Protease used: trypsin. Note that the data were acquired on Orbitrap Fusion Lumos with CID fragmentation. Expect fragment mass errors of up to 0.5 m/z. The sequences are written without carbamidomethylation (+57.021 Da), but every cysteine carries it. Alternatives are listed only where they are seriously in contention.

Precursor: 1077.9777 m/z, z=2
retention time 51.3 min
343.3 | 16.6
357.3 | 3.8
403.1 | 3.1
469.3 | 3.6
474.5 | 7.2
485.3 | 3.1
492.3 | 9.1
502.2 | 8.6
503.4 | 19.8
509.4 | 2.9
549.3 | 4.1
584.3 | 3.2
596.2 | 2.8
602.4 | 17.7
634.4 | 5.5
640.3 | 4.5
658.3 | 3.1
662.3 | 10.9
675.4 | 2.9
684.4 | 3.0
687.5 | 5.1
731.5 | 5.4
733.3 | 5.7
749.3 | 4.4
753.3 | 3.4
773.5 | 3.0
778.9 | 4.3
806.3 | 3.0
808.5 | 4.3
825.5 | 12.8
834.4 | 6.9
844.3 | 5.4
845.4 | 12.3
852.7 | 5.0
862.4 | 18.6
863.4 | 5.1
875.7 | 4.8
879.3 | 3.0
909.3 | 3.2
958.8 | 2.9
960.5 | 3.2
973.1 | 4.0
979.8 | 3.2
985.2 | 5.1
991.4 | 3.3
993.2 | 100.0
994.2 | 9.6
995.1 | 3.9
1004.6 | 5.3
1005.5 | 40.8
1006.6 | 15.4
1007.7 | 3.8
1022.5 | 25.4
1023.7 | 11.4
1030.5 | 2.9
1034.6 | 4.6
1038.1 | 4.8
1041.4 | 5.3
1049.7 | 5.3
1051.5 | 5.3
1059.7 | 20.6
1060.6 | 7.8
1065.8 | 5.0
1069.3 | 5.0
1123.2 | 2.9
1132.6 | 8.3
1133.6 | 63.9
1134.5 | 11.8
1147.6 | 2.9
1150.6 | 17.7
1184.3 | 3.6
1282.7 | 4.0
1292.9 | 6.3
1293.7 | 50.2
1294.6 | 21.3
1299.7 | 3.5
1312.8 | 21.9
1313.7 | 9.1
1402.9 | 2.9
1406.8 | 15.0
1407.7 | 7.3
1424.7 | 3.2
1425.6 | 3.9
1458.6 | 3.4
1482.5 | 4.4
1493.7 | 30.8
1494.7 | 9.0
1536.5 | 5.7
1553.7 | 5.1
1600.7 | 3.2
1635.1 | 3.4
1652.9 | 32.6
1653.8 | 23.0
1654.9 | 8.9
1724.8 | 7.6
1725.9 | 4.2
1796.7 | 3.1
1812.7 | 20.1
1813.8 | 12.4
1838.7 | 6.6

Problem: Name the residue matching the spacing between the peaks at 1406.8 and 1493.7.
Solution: A gap of 86.9 fits serine (S), residue mass 87.0.

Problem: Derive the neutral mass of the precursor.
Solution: 2153.941 Da, calculated as (m/z − 1.00728) × 2.

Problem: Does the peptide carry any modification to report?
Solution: None to report.

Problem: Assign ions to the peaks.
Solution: 343.3: y(3) | 474.5: a(5) | 502.2: b(5) | 503.4: y(4) | 584.3: y(5)-H2O | 602.4: y(5) | 634.4: a(6) | 662.3: b(6) | 749.3: b(7) | 834.4: a(8) | 844.3: b(8)-H2O | 845.4: y(7) | 862.4: b(8) | 863.4: b(8) isotope | 993.2: y(17)(2+) | 1004.6: b(9)-H2O | 1005.5: y(8) | 1006.6: y(8) isotope | 1022.5: b(9) | 1049.7: y(18)(2+) | 1051.5: a(10) | 1132.6: b(11)-H2O | 1133.6: y(10) | 1134.5: y(10) isotope | 1150.6: b(11) | 1293.7: y(11) | 1294.6: y(11) isotope | 1406.8: y(12) | 1424.7: b(13) | 1493.7: y(13) | 1494.7: y(13) isotope | 1536.5: b(14)-NH3 | 1553.7: b(14) | 1652.9: b(15) | 1724.8: y(15) | 1725.9: y(15) isotope | 1812.7: b(16) | 1813.8: b(16) isotope

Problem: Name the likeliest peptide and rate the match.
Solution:
1. GLPYACSLCGACNEVCPVK, confident

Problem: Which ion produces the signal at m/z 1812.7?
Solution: Ion: b(16). m/z: 1812.7. Corresponds to the first 16 residues (GLPYACSLCGACNEVC), charge 1+.

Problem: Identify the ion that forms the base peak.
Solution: Peak m/z 993.2 -> y(17)(2+): the last 17 residues (PYACSLCGACNEVCPVK), charge 2+.

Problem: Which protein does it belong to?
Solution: (4Fe-4S) protein (H641_03857, U1GG77), residues 388 to 406 (other genes whose proteins hold it: 1).

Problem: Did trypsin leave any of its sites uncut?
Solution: Zero missed sites.